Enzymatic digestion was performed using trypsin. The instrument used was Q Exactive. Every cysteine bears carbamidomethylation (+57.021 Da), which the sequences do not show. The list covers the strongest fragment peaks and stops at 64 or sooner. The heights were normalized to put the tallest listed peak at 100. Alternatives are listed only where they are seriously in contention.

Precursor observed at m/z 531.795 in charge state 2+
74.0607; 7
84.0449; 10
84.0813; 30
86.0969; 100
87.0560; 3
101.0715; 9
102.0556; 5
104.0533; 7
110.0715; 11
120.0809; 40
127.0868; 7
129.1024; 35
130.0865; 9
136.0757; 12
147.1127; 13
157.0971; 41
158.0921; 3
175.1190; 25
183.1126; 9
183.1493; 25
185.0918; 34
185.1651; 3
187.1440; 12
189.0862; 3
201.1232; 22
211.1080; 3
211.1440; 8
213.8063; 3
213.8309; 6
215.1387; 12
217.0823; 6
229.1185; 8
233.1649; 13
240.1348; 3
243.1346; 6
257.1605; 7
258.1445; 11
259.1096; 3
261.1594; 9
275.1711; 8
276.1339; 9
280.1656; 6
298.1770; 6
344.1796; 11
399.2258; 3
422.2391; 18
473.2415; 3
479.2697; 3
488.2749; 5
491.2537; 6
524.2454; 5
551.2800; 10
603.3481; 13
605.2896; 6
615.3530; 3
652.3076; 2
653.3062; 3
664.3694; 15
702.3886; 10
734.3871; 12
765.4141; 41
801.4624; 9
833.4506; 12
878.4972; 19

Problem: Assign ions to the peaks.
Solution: 147.11 y1+, 275.17 y2+, 422.24 y3+, 551.28 y4+, 664.37 y5+, 765.41 y6+, 878.50 y7+, 488.27 y8++, 185.09 b2+, 298.18 b3+, 399.23 b4+, 129.10 y1-H2O+, 130.09 y1-NH3+, 257.16 y2-H2O+, 258.14 y2-NH3+, 479.27 y8-H2O++, 280.17 b3-H2O+, 157.10 a2+, 183.15 PI-CO internal, 187.14 IT-CO internal, 211.14 PI internal, 215.14 IT internal, 243.13 LE internal, 276.13 FQ internal, 344.18 TLE internal, 74.06 imm T, 84.04 imm E-H2O, 84.08 imm K-NH3, 86.10 imm L/I, 101.07 imm Q, 102.06 imm E, 120.08 imm F

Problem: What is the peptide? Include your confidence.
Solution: SPITLEFQK
Reliability: high, 99%

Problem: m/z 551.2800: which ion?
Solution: m/z 551.2800 represents y4+, namely the last 4 residues (EFQK), charge 1+.

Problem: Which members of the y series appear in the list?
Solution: y1, y2, y3, y4, y5, y6, y7 and y8.

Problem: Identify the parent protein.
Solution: Transmembrane 9 superfamily member (DPMN_138127, A0A9D4JH00), residues 90 to 98.